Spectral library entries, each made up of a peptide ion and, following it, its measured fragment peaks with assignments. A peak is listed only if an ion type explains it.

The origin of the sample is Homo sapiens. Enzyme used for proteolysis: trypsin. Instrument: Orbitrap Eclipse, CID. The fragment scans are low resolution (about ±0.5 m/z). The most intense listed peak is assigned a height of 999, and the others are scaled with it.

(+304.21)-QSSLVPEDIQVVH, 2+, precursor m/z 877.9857
1. 1600.87[69] b12 M+1
2. 1599.89[257] b12
3. 1501.86[53] b11 M+1
4. 1500.82[158] b11
5. 1401.74[74] b10
6. 1273.73[71] b9
7. 1160.59[155] b8
8. 1045.67[44] b7
9. 937.47[55] y8 M+1
10. 936.48[280] y8
11. 820.54[158] b5 M+1
12. 819.49[999] b5
13. 791.51[65] a5
14. 720.43[106] b4
15. 595.38[68] y5
16. 433.27[40] b1
Est. probability: 0.99

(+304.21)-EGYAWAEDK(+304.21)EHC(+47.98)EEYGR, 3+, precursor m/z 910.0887
1. 1249.25[449] b15++
2. 1240.20[102] b15-H2O++
3. 1227.57[175] b8 M+1
4. 1226.53[321] b8
5. 1167.71[609] b14++
6. 1148.20[92] y16++
7. 1112.54[74] b7 M+1
8. 1111.54[140] b7
9. 1103.19[522] b13++
10. 1038.30[118] y14++ or b12++
11. 1002.67[84] y13++
12. 982.43[127] b6
13. 963.16[999] b11++
14. 941.35[148] y7
15. 894.58[294] b10++
16. 874.19[123] y11++
17. 830.13[358] b9++
18. 809.48[161] y10++
19. 805.42[73] y6 M+1
20. 804.32[140] y6
21. 751.97[410] y9++
22. 726.40[80] b4 M+1
23. 725.42[211] b4
24. 653.30[250] y5
25. 525.23[124] y4 M+1
26. 524.27[445] y4
27. 434.24[75] b1
28. 395.21[273] y3
Est. probability: 0.90